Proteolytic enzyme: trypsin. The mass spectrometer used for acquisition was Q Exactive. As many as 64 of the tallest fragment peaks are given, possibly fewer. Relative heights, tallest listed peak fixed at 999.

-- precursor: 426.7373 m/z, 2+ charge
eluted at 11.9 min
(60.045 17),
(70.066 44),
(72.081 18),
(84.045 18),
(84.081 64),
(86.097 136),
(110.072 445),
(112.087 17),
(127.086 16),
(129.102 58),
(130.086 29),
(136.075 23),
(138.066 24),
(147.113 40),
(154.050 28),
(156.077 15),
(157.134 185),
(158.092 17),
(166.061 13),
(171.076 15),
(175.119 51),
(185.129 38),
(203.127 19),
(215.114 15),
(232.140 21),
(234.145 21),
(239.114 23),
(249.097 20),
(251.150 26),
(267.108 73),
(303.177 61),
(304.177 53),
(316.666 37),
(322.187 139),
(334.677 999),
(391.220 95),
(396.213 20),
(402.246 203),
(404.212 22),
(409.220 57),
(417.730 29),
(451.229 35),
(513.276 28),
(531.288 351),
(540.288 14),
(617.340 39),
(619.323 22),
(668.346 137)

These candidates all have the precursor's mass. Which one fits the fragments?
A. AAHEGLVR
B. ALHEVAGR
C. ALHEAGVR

Selected: B, ALHEVAGR.

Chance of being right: 0.99
Labelled peaks: 175.119 -> y(1) | 232.140 -> y(2) | 303.177 -> y(3) | 402.246 -> y(4) | 531.288 -> y(5) | 668.346 -> y(6) | 334.677 -> y(6)²⁺ | 391.220 -> y(7)²⁺ | 185.129 -> b(2) | 322.187 -> b(3) | 451.229 -> b(4) | 158.092 -> y(1)-NH3 | 215.114 -> y(2)-NH3 | 513.276 -> y(5)-H2O | 304.177 -> b(3)-H2O | 157.134 -> a(2) | 417.730 -> parent-H2O²⁺ | 239.114 -> int. HE-CO | 249.097 -> int. HE-H2O | 251.150 -> int. LH | 267.108 -> int. HE | 72.081 -> Imm-V | 84.045 -> Imm-E-H2O | 86.097 -> Imm-L/I | 110.072 -> Imm-H | 112.087 -> Imm-R-NH3